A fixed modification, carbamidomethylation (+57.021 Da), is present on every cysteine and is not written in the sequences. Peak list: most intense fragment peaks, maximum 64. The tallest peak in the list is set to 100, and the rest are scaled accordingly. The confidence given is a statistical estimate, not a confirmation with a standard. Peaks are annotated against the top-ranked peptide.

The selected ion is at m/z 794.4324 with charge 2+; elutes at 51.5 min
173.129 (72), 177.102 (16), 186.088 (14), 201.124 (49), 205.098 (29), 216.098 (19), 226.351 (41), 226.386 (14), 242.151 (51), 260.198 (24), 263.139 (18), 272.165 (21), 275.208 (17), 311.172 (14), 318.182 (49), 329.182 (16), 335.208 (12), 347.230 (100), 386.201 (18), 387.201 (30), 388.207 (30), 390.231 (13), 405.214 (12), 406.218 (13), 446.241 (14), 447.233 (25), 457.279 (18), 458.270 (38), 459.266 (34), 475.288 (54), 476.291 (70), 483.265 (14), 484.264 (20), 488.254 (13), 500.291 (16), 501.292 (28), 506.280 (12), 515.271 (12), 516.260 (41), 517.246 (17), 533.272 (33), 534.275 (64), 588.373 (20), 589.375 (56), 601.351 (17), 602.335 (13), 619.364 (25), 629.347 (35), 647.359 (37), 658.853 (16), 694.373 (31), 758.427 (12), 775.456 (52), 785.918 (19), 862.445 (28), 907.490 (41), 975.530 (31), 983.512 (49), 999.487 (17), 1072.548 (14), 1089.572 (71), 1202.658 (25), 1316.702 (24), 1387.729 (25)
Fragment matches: 275.208 -> y(2), 390.231 -> y(3), 862.445 -> y(7), 975.530 -> y(8), 1089.572 -> y(9), 1202.658 -> y(10), 1316.702 -> y(11), 658.853 -> y(11)^2, 1387.729 -> y(12), 694.373 -> y(12)^2, 201.124 -> b(2), 386.201 -> b(4), 1072.548 -> y(9)-17, 173.129 -> a(2), 785.918 -> parent-17^2, 488.254 -> internal MLDK
Top hit: SLANLNLNNMLDKK
Confidence: 0.99
Modified residues: none | Calculated monoisotopic mass: 1586.8450 Da | Error: +3.3 ppm | Explained intensity: 25% | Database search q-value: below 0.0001 | Source protein: mRNA decay activator protein ZFP36L2 (ZFP36L2, P47974) | Location: 21-34 | Organism: Homo sapiens | Measured neutral mass: 1586.850 Da | Stretches of unproven order: S1-L2, N8-L11

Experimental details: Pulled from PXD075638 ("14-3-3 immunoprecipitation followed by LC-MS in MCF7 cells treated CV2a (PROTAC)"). Material from Homo sapiens was analysed. Experimental condition: strain: MCF7; material: cells; extract: pan-14-3-3 immunoprecipitation. The digest was prepared with trypsin. Acquisition details: instrument Orbitrap Exploris 480, fragmentation HCD.